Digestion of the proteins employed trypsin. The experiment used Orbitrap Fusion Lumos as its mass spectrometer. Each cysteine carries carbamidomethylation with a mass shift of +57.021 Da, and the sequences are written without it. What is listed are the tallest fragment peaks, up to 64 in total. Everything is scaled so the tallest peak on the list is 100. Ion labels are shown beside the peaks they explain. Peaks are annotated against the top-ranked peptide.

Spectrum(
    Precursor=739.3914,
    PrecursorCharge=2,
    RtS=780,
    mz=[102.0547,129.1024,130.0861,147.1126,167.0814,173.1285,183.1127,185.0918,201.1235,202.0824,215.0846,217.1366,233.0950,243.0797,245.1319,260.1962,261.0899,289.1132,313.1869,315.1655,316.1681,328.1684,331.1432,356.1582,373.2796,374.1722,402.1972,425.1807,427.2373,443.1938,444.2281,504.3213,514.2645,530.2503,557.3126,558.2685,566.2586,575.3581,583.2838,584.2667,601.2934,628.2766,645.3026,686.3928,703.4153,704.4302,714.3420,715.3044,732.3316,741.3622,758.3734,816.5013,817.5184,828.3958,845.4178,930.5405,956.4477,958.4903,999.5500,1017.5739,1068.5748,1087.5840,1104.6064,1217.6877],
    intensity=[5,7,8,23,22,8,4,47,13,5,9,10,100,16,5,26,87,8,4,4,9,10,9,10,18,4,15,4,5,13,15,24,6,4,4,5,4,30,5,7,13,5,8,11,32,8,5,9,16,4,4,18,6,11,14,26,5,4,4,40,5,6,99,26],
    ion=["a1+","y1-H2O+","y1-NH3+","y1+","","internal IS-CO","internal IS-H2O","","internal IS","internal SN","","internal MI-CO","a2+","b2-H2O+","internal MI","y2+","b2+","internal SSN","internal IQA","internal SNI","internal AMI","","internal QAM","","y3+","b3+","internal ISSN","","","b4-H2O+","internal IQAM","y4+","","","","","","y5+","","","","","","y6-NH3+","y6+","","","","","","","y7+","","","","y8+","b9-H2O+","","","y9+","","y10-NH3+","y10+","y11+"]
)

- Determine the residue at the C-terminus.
  K (lysine).

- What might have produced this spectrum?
  EMISSNIQAMIIK (99%)

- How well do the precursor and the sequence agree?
  Calculation gives m/z 739.3913, hence an error of +0.2 ppm.

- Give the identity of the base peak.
  You are looking at a2+ at m/z 233.0950, which corresponds to the first 2 residues (EM), charge 1+, minus CO.

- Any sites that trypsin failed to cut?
  Count: 0.

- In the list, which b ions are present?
  b2 and b3.